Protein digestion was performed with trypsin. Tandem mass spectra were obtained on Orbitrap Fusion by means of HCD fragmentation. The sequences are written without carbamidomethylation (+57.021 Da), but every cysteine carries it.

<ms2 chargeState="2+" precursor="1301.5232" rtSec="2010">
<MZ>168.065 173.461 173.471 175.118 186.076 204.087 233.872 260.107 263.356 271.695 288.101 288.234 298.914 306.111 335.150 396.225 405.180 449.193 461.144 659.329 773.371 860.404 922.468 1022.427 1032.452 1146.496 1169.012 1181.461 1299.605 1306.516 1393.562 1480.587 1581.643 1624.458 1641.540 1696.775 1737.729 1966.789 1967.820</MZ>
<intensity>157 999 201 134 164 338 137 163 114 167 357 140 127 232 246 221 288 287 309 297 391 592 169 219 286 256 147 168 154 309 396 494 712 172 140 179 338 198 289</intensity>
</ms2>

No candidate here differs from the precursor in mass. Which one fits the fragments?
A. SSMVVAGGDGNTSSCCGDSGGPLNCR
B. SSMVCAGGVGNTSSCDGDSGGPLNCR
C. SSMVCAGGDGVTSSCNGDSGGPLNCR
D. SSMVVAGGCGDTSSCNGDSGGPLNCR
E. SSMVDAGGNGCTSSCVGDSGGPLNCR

The answer is C. The counts of b and y ions that match are 9 for A, 10 for B, 16 for C, 14 for D and 9 for E.

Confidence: high
Identified fragments:
- 175.118: y_1
- 260.107: int. VC
- 288.101: b_3-H2O
- 306.111: b_3
- 335.150: y_2
- 405.180: b_4
- 449.193: y_3
- 659.329: y_5
- 773.371: y_7
- 860.404: y_8
- 1032.452: y_10
- 1146.496: y_11
- 1306.516: y_12
- 1393.562: y_13
- 1480.587: y_14
- 1581.643: y_15
- 1737.729: y_17
- 1966.789: y_20